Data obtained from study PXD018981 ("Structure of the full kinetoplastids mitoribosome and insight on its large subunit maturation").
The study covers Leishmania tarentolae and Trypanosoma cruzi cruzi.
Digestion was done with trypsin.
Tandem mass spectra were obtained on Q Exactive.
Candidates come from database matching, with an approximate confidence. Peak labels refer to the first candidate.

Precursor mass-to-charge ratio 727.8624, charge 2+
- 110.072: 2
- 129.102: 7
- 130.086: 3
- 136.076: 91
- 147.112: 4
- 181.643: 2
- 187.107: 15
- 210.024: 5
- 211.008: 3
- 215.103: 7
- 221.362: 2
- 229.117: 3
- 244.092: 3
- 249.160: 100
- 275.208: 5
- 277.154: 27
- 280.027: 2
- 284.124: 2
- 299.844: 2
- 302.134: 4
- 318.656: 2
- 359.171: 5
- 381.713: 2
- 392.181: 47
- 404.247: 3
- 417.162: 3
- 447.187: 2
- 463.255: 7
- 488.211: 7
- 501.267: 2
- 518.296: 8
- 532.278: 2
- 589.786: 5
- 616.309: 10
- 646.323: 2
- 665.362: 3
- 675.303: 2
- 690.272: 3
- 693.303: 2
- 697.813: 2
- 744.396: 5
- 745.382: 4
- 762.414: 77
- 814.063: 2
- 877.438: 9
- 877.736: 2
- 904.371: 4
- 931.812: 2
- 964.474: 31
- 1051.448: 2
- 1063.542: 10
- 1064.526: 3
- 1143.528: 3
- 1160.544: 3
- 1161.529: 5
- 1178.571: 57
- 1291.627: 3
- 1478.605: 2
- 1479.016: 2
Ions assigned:
147.112,y1
275.208,y2
404.247,y3
518.296,y4
665.362,y5
762.414,y6
381.713,y6++
877.438,y7
964.474,y8
1063.542,y9
532.278,y9++
1178.571,y10
589.786,y10++
646.323,y11++
277.154,b2
392.181,b3
693.303,b6
129.102,y1-H2O
130.086,y1-NH3
501.267,y4-NH3
744.396,y6-H2O
745.382,y6-NH3
1160.544,y10-H2O
1161.529,y10-NH3
675.303,b6-H2O
249.160,a2
187.107,VS internal
215.103,DV internal
229.117,ID internal
244.092,NE internal
284.124,DVS-H2O internal
302.134,DVS internal
359.171,PFN internal
417.162,DVSD internal
447.187,SDPF internal
488.211,PFNE internal
616.309,PFNEK internal
136.076,imm. Y
Sequence: YIDVSDPFNEKK
Probability: 0.99
Alternative assignments: none found
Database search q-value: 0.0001